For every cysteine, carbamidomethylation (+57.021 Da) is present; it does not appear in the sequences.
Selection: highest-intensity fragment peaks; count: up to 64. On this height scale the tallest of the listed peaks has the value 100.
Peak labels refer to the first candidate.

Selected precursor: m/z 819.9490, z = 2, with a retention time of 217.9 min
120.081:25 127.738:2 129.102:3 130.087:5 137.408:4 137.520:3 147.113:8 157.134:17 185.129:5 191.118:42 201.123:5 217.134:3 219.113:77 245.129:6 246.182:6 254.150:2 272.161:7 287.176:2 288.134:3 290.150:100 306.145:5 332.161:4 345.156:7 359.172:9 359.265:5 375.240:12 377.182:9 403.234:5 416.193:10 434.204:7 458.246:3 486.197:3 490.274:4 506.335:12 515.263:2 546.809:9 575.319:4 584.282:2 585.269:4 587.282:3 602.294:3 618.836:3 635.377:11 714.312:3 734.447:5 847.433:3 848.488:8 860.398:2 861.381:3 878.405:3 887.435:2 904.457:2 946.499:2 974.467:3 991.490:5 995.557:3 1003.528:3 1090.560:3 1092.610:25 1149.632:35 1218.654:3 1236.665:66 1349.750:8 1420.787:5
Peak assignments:
147.113 y1 +K
246.182 y2 +V
359.265 y3 +L
506.335 y4 +F
635.377 y5 +Q[Deamidated]
734.447 y6 +V
848.488 y7 +N
995.557 y8 +F
1092.610 y9 +P
546.809 y9^2
1149.632 y10 +G
575.319 y10^2
1236.665 y11 +S
618.836 y11^2
1349.750 y12 +I
1420.787 y13 +A
219.113 b2 +AF
290.150 b3 +A
403.234 b4 +I
129.102 y1-H2O
130.087 y1-NH3
1218.654 y11-H2O
887.435 b9-H2O
191.118 a2
375.240 a4
157.134 internal-AI-CO
185.129 internal-AI
201.123 internal-IS
217.134 internal-PF-CO
245.129 internal-PF
254.150 internal-AIS-H2O
272.161 internal-AIS
359.172 internal-PFN
416.193 internal-GPFN
587.282 internal-PFNVQ[Deamidated]
120.081 imm(F)
Best match: AFAISGPFNVQ[Deamidated]FLVK
Assignment confidence: firm, 99%
Elemental formula: C80H119N17O20; Calculated mass: 1637.8817 Da; Precursor error: +1.0 ppm; Share of listed intensity explained: 85%; Cleavages seen: 13 of 14; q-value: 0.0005; Protein: Carbamoyl-phosphate synthase [ammonia], mitochondrial (Cps1, Q8C196); Neutral mass: 1637.883 Da; Residues whose order the peaks leave open: A1-F2

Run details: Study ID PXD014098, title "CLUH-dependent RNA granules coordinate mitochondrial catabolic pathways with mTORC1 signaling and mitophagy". Organism of origin: Mus musculus. enzyme=trypsin. Instrument used: Q Exactive. Fragmentation used: HCD.